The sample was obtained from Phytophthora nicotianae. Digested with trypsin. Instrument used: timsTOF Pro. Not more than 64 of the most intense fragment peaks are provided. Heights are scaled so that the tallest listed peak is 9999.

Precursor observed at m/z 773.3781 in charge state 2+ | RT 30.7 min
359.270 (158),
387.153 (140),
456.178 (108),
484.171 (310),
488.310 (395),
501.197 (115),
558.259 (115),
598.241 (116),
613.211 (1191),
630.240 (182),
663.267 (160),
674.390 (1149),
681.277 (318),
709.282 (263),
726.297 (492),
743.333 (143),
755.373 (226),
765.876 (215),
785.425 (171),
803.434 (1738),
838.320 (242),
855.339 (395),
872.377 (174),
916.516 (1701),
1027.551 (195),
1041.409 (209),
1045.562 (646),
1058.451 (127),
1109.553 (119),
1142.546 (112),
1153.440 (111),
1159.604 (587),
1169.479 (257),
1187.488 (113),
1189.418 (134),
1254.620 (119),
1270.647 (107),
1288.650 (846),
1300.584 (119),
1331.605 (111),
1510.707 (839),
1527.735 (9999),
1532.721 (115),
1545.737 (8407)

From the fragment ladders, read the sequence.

Precursor neutral mass is 1544.742 Da (m/z 773.3781, charge state 2+).

y ions, from the C-terminus, starting at water plus a proton (19.018):
y ion 359.270: +340.252 = an open gap
y ion 488.310: +129.040 = E
y ion 674.390: +186.080 = W
y ion 803.434: +129.044 = E
y ion 916.516: +113.082 = L/I
y ion 1045.562: +129.046 = E
y ion 1159.604: +114.042 = N
y ion 1288.650: +129.046 = E
Spacing between the final y ion and MH+: 257.10 = tentatively A + W, or C(+57.02) + P, or E + Q, order unknown

b-ion ladder, read starting at the N-terminus, from a single proton (1.007):
b ion 387.153: +386.146 = an open gap
b ion 501.197: +114.044 = N
b ion 630.240: +129.043 = E
b ion 1058.451: +428.211 = an open gap
b ion 1187.488: +129.037 = E
b ion 1300.584: +113.096 = L/I
Last b -> MH+ - H2O (whole peptide): 227.15 = tentatively A + R, or K + V, order unknown

These steps get as far as (257.10 Da)ENELEWEL(227.15 Da), leaving the gaps open. Mass does not tell L from I, so L stands for either.

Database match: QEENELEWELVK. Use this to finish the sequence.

- QE: calculated 257.101, observed 257.10
- VK: calculated 227.163, observed 227.15
Total: 1544.736 Da calculated, 1544.742 Da from the precursor.

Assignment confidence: very strong, 99%
Fragment ions:
- y6, 803.434
- y7, 916.516
- b5-NH3, 613.211
- y5, 674.390
- y10, 1288.650
- y8, 1045.562
- y9, 1159.604
- b6-NH3, 726.297
- y4, 488.310
- b7-NH3, 855.339
- b4-NH3, 484.171
- b9-H2O, 1169.479
- y8-H2O, 1027.551
- b5, 630.240
- y6-H2O, 785.425
- y3, 359.270
- b3, 387.153
- b8, 1058.451
- b10, 1300.584
- ELEW internal, 558.259
- b4, 501.197
- b9, 1187.488
- y10-H2O, 1270.647